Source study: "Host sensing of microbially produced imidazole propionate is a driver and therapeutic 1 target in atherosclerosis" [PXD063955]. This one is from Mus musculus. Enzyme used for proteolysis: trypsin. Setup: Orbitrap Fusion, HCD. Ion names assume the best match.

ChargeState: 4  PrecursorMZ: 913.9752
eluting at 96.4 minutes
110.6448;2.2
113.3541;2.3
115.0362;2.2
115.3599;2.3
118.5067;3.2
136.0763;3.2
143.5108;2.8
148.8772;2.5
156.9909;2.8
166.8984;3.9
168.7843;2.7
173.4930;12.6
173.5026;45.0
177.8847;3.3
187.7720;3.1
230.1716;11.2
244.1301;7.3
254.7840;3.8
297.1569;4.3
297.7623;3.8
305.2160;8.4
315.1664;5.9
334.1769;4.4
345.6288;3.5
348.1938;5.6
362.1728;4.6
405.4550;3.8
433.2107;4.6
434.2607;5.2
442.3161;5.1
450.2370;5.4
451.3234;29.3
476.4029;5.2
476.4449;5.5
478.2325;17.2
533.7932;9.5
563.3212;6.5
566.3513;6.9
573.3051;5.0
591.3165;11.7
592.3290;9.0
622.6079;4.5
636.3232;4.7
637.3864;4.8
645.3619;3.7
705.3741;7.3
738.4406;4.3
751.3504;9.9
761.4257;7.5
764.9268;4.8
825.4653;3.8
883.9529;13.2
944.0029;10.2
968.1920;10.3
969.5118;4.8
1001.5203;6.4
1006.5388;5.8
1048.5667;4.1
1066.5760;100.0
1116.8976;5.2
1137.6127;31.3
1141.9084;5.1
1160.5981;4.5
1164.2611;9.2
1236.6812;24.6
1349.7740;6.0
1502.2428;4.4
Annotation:
y1 +K[+304.2071]: 451.3234
y2++ +K[+304.2071]: 442.3161
y7++: 764.9268
y11++: 944.0029
y12++ +D: 1001.5203
y17+++: 968.1920
y18+++ +D: 1006.5388
b1 +[+304.2071]-E: 434.2607
b3 +SD: 636.3232
b4 +D: 751.3504
b5++ +K[+304.2071]: 592.3290
b7++ +PE: 705.3741
b10++ +IED: 883.9529
VGS internal: 244.1301
intact tag: 305.2160
Best hit: [+304.2071]-ESDDK[+304.2071]PEIEDVGSDEEEEEK[+304.2071]K[+304.2071] (high, 99%)
Modified residues: a TMTpro tag on the N-terminus, a TMTpro tag on K5, a TMTpro tag on K20 and a TMTpro tag on K21
Chemical formula: C130[13C]28H254N28[15N]8O60
Bond coverage: 10 of 20
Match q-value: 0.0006
Precursor neutral mass: 3651.872 Da
Order not fixed by the main ion series: S2-D3, P6-E7, I8-E9, V11-D14